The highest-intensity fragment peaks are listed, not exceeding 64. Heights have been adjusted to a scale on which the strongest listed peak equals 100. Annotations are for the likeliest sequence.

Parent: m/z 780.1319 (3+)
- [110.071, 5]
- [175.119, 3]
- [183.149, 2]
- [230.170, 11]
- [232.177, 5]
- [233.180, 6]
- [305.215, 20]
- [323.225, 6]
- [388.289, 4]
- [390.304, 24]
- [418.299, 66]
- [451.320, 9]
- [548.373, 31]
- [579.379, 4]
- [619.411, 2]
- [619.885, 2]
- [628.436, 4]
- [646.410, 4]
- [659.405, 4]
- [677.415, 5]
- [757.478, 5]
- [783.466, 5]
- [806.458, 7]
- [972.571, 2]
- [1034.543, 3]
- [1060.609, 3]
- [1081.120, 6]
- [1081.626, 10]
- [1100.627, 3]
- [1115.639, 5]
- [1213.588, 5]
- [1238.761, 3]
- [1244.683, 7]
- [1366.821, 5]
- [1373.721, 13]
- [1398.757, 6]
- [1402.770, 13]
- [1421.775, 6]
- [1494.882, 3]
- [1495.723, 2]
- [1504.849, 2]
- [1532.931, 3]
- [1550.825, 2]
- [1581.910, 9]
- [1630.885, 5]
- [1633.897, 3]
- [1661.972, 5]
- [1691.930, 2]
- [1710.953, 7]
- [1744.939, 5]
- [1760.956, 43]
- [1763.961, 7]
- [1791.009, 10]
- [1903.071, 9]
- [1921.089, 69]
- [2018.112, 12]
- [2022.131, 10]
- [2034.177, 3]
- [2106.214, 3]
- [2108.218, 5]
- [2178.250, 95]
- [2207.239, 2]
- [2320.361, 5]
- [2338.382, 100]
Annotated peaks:
451.320 → y1 +K[+304.2071]
548.373 → y2 +P
677.415 → y3 +E
806.458 → y4 +E
1238.761 → y5 +K[+304.2071]
619.885 → y5++
1366.821 → y6 +Q
1494.882 → y7 +Q
1581.910 → y8 +S
1710.953 → y9 +E
1921.089 → y11 +PI
418.299 → b1 +[+304.2071]-I
628.436 → b3 +PI
757.478 → b4 +E
972.571 → b6 +SQ
1100.627 → b7 +Q
1532.931 → b8 +K[+304.2071]
1661.972 → b9 +E
1791.009 → b10 +E
659.405 → y3-H2O
1903.071 → y11-H2O
390.304 → a1
2338.382 → precursor
305.215 → tag ion
Ranking: {"[+304.2071]-IPIESQQK[+304.2071]EEPK[+304.2071]": "99%"}
PTMs: a TMTpro tag on the N-terminus, a TMTpro tag on K8 and a TMTpro tag on K12
Chemical formula: C86[13C]21H179N19[15N]6O31
Monoisotopic mass: 2337.3725 Da
Precursor neutral mass: 2337.374 Da
Order taken from the database: P2-I3

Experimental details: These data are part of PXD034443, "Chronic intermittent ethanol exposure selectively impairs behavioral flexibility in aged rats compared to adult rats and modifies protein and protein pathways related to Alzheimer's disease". The sample was taken from Rattus norvegicus. Sample conditions: material: hippocampus; time: aged (70 weeks old at start); tmt mix: ethanol gavage and water gavage rats; fraction: 4. Protease: trypsin. Spectrometer: Q Exactive HF.